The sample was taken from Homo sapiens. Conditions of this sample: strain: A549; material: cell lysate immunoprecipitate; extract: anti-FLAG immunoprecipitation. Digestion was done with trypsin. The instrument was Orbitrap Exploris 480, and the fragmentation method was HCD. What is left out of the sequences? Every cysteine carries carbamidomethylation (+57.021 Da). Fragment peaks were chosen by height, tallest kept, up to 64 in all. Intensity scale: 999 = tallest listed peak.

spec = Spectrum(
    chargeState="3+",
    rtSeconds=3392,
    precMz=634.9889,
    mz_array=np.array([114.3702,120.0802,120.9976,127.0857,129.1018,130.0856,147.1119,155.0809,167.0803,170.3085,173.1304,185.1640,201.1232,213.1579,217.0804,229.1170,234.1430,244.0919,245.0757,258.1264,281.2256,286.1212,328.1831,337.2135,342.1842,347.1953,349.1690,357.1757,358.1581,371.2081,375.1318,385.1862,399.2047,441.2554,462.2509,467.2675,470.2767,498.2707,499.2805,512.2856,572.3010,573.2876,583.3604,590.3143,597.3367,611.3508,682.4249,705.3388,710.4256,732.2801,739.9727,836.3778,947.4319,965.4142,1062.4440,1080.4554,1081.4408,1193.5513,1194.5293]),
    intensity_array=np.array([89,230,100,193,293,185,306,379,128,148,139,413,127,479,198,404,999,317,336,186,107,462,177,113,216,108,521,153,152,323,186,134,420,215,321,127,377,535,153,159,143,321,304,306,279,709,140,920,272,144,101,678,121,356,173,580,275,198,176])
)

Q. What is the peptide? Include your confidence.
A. GPMIVLVLDEMDQLDSK (confident, 99%)

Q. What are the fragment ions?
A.
127.0857	a2
129.1018	y1-H2O
130.0856	y1-NH3
147.1119	y1
155.0809	b2
185.1640	int IV-CO
201.1232	int LD-CO
213.1579	int IV
217.0804	int DE-CO
229.1170	int LD
234.1430	y2
244.0919	int DQ
245.0757	int DE
258.1264	a3
286.1212	b3
328.1831	int VLD
342.1842	int PMI
349.1690	y3
357.1757	int DQL
358.1581	int LDE
371.2081	a4
375.1318	int MDQ
399.2047	b4
462.2509	y4
470.2767	a5
498.2707	b5
572.3010	y5-H2O
573.2876	y5-NH3
583.3604	a6
590.3143	y5
611.3508	b6
682.4249	a7
705.3388	y6
710.4256	b7
836.3778	y7
965.4142	y8
1062.4440	y9-H2O
1080.4554	y9
1193.5513	y10

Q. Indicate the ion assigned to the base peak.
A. That peak, m/z 234.1430, is y2: the last 2 residues (SK), charge 1+.

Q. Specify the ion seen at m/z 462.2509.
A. The ion at m/z 462.2509 is y4, corresponding to the last 4 residues (LDSK), charge 1+.

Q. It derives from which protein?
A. Cell division control protein 6 homolog (CDC6, Q99741), residues 276 to 292.